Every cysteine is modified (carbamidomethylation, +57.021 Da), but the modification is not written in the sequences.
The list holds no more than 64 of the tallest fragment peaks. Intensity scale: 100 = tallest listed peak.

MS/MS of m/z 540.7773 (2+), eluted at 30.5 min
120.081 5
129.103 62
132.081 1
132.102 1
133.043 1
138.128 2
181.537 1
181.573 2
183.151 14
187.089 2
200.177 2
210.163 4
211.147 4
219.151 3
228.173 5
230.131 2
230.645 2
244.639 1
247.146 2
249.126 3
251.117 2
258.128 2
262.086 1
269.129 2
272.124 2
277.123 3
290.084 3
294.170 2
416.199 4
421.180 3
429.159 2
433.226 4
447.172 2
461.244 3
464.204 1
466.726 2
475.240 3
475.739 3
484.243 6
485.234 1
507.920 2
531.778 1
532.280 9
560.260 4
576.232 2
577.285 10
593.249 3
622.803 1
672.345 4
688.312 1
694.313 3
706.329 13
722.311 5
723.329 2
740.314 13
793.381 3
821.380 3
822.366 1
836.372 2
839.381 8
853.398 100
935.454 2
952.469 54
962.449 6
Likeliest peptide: KVFERCEL [99%]
Modified residues: only the fixed ones | Precursor error: -3.1 ppm | Matched intensity: 55% | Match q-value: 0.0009 | Organism: Homo sapiens | Order not shown by the fragments: C6-E7
Ion assignments: 132.102 = y1; 421.180 = y3; 577.285 = y4; 706.329 = y5; 853.398 = y6; 952.469 = y7; 228.173 = b2; 475.240 = b7^2; 560.260 = y4-NH3; 688.312 = y5-H2O; 836.372 = y6-NH3; 210.163 = b2-H2O; 211.147 = b2-NH3; 466.726 = b7-NH3^2; 200.177 = a2; 531.778 = precursor-H2O^2; 219.151 = internal-VF-CO; 247.146 = internal-VF; 249.126 = internal-FE-CO; 277.123 = internal-FE; 290.084 = internal-CE; 433.226 = internal-FER; 120.081 = imm. F; 133.043 = imm. C(cam)

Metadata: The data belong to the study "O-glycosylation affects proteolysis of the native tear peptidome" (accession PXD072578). The material is from Homo sapiens. Sample conditions: material: tear fluid; extract: endogenous peptides (10 kDa filtrate). Undigested sample; no protease applied. Instrument = Orbitrap Eclipse; fragmentation = HCD.